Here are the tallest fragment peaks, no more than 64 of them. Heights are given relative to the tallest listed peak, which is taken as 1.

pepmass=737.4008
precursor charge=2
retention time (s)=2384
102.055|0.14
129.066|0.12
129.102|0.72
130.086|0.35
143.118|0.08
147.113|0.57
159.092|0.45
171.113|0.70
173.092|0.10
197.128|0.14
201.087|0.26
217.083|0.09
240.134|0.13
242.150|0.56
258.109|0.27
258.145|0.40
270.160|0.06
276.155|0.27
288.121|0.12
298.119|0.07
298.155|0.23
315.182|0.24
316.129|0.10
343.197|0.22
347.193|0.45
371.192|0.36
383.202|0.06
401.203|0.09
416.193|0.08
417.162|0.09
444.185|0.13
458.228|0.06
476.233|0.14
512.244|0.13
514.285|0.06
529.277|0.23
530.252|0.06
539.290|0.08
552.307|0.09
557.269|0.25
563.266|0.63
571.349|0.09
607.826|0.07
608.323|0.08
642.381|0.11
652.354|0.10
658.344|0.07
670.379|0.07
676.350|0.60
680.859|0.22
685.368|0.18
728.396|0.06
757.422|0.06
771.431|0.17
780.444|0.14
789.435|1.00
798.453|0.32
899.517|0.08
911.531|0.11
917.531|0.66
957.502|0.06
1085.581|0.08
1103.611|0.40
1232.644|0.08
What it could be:
#1 LGAEWKLLSEAEK [99%]
Chemical formula: C67H108N16O21; Monoisotopic mass: 1472.7875 Da; Intensity explained: 89%; Order not shown by the fragments: none
Labelled peaks:
147.113: y1
276.155: y2
347.193: y3
476.233: y4
563.266: y5
676.350: y6
789.435: y7
917.531: y8
1103.611: y9
552.307: y9(2+)
1232.644: y10
652.354: y11(2+)
680.859: y12(2+)
171.113: b2
242.150: b3
371.192: b4
557.269: b5
685.368: b6
798.453: b7
911.531: b8
129.102: y1-H2O
130.086: y1-NH3
258.145: y2-H2O
458.228: y4-H2O
658.344: y6-H2O
771.431: y7-H2O
899.517: y8-H2O
607.826: y10-H2O(2+)
780.444: b7-H2O
143.118: a2
343.197: a4
529.277: a5
728.396: precursor-H2O(2+)
129.066: internal GA
173.092: internal AE-CO
201.087: internal AE
217.083: internal SE
258.109: internal GAE
288.121: internal SEA
298.119: internal EW-H2O
315.182: internal WK
316.129: internal EW
401.203: internal LSEA
417.162: internal SEAE
444.185: internal GAEW
102.055: immonium E
159.092: immonium W
608.323: y10-H2O(2+)+i

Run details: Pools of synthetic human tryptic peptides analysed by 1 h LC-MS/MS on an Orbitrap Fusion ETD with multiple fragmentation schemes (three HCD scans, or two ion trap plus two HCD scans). Experimental condition: run type: standard. Frag. method: HCD. Source: synthetic peptides.